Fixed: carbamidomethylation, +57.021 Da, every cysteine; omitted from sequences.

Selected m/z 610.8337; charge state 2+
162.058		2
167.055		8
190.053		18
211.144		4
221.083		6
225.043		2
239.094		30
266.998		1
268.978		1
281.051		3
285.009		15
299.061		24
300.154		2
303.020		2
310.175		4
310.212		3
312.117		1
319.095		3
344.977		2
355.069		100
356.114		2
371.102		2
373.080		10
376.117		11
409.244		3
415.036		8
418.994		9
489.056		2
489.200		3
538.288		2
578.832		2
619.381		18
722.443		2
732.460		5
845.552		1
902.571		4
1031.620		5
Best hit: (ac)-M(ox)EGLIPLVYK
Confidence in the match: very high
Elemental formula: C57H93N11O16S; Monoisotopic mass: 1219.6522 Da; Cleavages seen: 7 of 9
Matched peaks: 190.053 is b1; 619.381 is y5; 376.117 is b3; 1031.620 is y9; 732.460 is y6; 310.175 is y2; 902.571 is y8; 409.244 is y3; 319.095 is b2; 489.200 is b4; 310.212 is int PLV; 300.154 is int EGL; 162.058 is a1; 538.288 is b5-CH4SO; 578.832 is parent-CH4SO++; 845.552 is y7; 312.117 is b3-CH4SO

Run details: The sample originates from Nicotiana benthamiana. Sample details: material: leaf; treatment: biotin labelling; extract: streptavidin enrichment of biotinylated proteins. Digest: trypsin. Acquisition details: instrument Q Exactive, fragmentation HCD.